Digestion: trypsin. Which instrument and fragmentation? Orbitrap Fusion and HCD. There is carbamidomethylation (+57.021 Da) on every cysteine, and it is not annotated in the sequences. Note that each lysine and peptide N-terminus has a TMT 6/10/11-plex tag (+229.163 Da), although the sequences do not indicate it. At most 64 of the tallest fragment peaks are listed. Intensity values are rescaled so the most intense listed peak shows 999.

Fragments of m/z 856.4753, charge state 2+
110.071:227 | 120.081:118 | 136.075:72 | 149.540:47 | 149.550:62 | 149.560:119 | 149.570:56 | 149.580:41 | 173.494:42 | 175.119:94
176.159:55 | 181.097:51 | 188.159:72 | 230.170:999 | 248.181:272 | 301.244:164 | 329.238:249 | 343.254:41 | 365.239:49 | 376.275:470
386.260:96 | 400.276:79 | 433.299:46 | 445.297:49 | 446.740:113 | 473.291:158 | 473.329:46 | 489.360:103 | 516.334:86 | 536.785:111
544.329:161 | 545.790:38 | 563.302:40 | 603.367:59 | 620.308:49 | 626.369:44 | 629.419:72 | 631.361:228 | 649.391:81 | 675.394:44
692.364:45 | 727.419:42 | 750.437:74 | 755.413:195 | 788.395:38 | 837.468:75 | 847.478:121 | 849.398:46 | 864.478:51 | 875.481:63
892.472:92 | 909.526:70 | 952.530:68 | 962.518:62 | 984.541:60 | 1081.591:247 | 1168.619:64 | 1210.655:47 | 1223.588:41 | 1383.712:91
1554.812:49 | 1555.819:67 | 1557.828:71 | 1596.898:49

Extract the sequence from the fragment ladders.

The precursor is at m/z 856.4753, its charge is 2+, and its neutral mass is 1710.936 Da.

y fragments, read from the C-terminus, starting with one water and one proton (19.018):
y1 376.275: +357.257 = K(+229.16)
y2 489.360: +113.085 = L/I
y3 649.391: +160.031 = C(+57.02)
y4 750.437: +101.046 = T
y5 837.468: +87.031 = S
y6 984.541: +147.073 = F
y7 1081.591: +97.050 = P
y8 1168.619: +87.028 = S
y? 1383.712: +215.093 = a gap, perhaps N + T, or Q + S
Beyond the last y ion, up to the whole peptide (MH+): 328.23 = V with the terminal +229.16

Take a proton (1.007) as the start and read the b series from the N-terminus:
b1 329.238: +328.231 = V with the terminal +229.16
b2 386.260: +57.022 = G
b3 473.291: +87.031 = S
b4 544.329: +71.038 = A
b5 631.361: +87.032 = S
b7 875.481: +244.120 = a gap, perhaps F + P, or L/I + M
b8 962.518: +87.037 = S
b10 1223.588: +261.070 = a gap, perhaps C(+57.02) + T, or M(+15.99) + N
Subtract the last b ion from the whole peptide (MH+, less water): 470.34 = a gap, perhaps K(+229.16) + L/I

The sequence assigned to this spectrum is VGSASPFSTCLK, and its computed mass is 1710.938 Da. Telling L from I takes more than these masses.

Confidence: 99%
Interpreted peaks: 120.08 (imm. F) | 230.17 (intact tag) | 301.24 (a_1) | 329.24 (b_1) | 376.28 (y_1) | 386.26 (b_2) | 445.30 (a_3) | 473.29 (b_3) | 489.36 (y_2) | 516.33 (a_4) | 544.33 (b_4) | 603.37 (a_5) | 631.36 (b_5) | 649.39 (y_3) | 692.36 (y_11^2+) | 750.44 (y_4) | 837.47 (y_5) | 847.48 (precursor-18^2+) | 875.48 (b_7) | 962.52 (b_8) | 984.54 (y_6) | 1081.59 (y_7) | 1168.62 (y_8) | 1223.59 (b_10) | 1383.71 (y_11)